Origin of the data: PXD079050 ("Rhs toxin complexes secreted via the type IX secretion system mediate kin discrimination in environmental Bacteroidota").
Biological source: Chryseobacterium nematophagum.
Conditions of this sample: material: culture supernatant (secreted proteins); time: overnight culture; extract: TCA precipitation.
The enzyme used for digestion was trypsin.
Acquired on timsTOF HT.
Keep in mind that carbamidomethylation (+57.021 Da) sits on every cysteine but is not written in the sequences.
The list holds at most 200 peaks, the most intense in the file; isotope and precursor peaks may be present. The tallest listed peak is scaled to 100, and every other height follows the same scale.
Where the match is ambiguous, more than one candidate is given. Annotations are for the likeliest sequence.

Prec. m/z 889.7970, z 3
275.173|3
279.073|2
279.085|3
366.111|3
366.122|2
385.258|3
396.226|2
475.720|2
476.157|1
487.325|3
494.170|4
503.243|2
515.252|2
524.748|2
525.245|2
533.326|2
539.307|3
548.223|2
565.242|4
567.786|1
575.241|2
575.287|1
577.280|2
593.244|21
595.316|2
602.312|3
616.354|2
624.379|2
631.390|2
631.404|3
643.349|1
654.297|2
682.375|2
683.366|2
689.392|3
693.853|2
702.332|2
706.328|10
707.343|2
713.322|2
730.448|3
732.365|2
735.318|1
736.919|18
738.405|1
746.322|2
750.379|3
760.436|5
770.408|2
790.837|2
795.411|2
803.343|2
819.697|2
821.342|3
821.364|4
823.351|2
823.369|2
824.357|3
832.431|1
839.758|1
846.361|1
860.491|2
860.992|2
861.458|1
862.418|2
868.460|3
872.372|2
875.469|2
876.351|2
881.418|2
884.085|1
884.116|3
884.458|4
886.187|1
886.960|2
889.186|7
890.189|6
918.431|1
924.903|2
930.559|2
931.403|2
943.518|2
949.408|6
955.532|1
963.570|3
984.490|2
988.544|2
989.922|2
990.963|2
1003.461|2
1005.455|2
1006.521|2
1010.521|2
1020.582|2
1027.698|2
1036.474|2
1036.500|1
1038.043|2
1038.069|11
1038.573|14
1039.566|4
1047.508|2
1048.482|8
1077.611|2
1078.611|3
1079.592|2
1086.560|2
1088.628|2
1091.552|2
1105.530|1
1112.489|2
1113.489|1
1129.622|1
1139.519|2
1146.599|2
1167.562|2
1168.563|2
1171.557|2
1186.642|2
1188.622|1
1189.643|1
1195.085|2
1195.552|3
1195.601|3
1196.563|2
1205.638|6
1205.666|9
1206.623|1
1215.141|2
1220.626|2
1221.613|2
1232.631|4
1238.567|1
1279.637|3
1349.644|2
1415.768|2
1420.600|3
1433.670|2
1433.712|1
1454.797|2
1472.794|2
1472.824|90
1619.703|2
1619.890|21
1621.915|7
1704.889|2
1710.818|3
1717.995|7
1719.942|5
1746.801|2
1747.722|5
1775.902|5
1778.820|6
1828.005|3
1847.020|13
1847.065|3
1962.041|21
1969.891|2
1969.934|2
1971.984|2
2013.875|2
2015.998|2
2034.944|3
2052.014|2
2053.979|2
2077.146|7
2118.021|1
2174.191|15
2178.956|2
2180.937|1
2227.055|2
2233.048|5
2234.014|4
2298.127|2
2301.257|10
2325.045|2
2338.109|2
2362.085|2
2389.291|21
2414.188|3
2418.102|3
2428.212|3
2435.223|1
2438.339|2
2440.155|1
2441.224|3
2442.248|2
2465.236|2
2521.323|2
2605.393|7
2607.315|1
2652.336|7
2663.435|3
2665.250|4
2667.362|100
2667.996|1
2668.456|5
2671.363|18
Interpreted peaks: y3 +AGK 275.173, y5 +VI 487.325, y6 +H 624.379, y9 +PLE 963.570, y10 +G 1020.582, y11 +G 1077.611, y11++ 539.307, y12 +Q 1205.666, y15 +PGI 1472.824, y15++ 736.919, y16 +F 1619.890, y19 +GAV 1847.020, y20 +D 1962.041, y21++ +L 1038.069, y22 +V 2174.191, y24 +SQ 2389.291, b2 +M[Oxidation]M 279.085, b3 +S 366.111, b4 +Q 494.170, b5 +V 593.244, b6 +L 706.328, b7 +D 821.364, b9 +GA 949.408, b10 +V 1048.482, b11 +F 1195.552, b13 +PG 1349.644, b24++ 1232.631, y12-NH3 1188.622, y15-H2O 1454.797, y22-H2O++ 1078.611, y24-NH3++ 1186.642, b4-H2O 476.157, b5-H2O 575.241, b7-H2O 803.343, b9-H2O 931.403, b10-CH4SO 984.490, a11 1167.562, precursor-CH4SO+++ 868.460, precursor-NH3+++ 884.116, precursor 2667.362, int(PGIQ) 396.226, precursor-NH3+++ M+1 884.458, y21++ M+1 1038.573, a11 M+1 1168.563, b11 M+1 1196.563
Ranked matches:
1. M[Oxidation]MSQVLDGAVFPGIQGGPLEHVIAGK (confidence 55%)
2. MM[Oxidation]SQVLDGAVFPGIQGGPLEHVIAGK (confidence 45%)
The doubt is over which residue is modified.
Measured neutral mass: 2666.369 Da